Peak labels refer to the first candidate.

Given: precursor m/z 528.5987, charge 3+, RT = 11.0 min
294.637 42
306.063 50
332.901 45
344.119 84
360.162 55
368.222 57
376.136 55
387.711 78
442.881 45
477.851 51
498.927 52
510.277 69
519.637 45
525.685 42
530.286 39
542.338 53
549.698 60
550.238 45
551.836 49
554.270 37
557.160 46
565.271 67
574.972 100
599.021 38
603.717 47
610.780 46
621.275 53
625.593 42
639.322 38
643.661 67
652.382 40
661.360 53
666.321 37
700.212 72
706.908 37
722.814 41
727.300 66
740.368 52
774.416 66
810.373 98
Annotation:
mz,ion
774.416,y8
387.711,y8 2+
565.271,b5
666.321,b6
810.373,b8
740.368,y15-NH3 2+
First choice: SSRSFTSGPGARISSS, 0.60

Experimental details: The specimen is from Mus musculus. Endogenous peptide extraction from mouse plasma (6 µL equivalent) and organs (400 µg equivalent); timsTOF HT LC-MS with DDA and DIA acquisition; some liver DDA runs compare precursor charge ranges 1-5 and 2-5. Sample conditions: material: pancreas; extract: endogenous peptide extract. No enzymatic digestion preceded the measurement of these peptides. Measured on timsTOF HT.